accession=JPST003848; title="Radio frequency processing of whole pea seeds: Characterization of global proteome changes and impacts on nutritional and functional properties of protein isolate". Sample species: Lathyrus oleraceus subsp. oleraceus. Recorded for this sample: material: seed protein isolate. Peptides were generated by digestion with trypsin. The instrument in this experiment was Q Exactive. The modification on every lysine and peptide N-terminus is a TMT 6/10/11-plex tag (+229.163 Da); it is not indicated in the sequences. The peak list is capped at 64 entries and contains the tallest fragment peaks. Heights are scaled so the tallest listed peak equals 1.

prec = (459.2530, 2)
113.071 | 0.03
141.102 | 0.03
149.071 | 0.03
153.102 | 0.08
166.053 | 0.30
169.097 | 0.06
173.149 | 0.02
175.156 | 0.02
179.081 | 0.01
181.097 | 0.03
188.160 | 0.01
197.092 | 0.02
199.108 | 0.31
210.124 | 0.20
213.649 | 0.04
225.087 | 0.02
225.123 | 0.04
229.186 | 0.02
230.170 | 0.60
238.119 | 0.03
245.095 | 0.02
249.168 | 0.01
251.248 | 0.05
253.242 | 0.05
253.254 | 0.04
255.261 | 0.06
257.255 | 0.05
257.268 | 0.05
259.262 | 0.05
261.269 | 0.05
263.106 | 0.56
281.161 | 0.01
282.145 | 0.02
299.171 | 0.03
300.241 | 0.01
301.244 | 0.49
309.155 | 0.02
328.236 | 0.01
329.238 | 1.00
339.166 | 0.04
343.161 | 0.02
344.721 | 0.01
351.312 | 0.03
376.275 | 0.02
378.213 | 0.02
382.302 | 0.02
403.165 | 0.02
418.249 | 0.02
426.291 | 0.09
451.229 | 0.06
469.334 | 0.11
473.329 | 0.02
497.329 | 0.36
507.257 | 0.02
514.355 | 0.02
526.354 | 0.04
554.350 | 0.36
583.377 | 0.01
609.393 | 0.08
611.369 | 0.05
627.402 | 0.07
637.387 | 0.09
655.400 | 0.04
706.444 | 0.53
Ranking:
* VPAGTPM[Oxidation] (98%)
Formula: C37[13C]4H69N8[15N]O12S; Explained intensity: 68%; Organism: Pisum sativum; Measured neutral mass: 916.491 Da; Cleavage: one end was not made by the enzyme
Matched peaks: internal-PA-CO (141.102) | y1 (166.053) | internal-PA (169.097) | y2-CH4SO (199.108) | tag ion (230.170) | y2-H2O (245.095) | y2 (263.106) | a1 (301.244) | b1 (329.238) | y4-H2O (403.165) | b2 (426.291) | a3 (469.334) | b3 (497.329) | a4 (526.354) | b4 (554.350) | a5 (627.402) | b5-H2O (637.387) | b5 (655.400)